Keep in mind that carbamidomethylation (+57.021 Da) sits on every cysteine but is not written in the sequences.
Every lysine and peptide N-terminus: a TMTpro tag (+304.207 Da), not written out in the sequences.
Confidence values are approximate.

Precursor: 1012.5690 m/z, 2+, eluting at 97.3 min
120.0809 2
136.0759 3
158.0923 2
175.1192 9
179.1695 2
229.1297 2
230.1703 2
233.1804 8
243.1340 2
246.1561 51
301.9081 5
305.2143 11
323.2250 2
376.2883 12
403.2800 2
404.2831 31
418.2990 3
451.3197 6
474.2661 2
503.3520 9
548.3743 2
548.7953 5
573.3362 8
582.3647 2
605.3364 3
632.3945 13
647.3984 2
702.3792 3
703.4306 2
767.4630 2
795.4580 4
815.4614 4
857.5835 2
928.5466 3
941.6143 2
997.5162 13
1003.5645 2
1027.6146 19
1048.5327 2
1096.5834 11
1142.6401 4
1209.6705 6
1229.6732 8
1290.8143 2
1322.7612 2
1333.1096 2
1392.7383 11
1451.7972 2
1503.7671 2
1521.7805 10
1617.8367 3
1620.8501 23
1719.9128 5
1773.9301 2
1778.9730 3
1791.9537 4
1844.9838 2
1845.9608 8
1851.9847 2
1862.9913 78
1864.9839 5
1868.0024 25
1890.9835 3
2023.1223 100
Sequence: VVEYSDVILEVLDAR
Chance of being right: 0.99
Other possibilities: none
Modifications: only the fixed ones; Intensity explained: 49%; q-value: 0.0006; Order not fixed by the main ion series: L12-D13
Fragment matches: y1 at 175.1192 | y2 at 246.1561 | y4 at 474.2661 | y5 at 573.3362 | y6 at 702.3792 | y7 at 815.4614 | y8 at 928.5466 | y9 at 1027.6146 | y10 at 1142.6401 | y11 at 1229.6732 | y12 at 1392.7383 | y13 at 1521.7805 | y14 at 1620.8501 | b1 at 404.2831 | b2 at 503.3520 | b3 at 632.3945 | b4 at 795.4580 | b6 at 997.5162 | b7 at 1096.5834 | b8 at 1209.6705 | b9 at 1322.7612 | b10 at 1451.7972 | b13 at 1778.9730 | y1-NH3 at 158.0923 | y2-NH3 at 229.1297 | y13-H2O at 1503.7671 | a1 at 376.2883 | a4 at 767.4630 | precursor-H2O++ at 1003.5645 | internal LE at 243.1340 | imm(Y) at 136.0759 | tag ion at 305.2143

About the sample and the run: Samples were multiplexed with TMT labelling, so each run holds several conditions. Sample details: organism: Homo sapiens; strain: H1299; material: cells. For digestion, trypsin was used. Acquisition instrument: Q Exactive HF-X.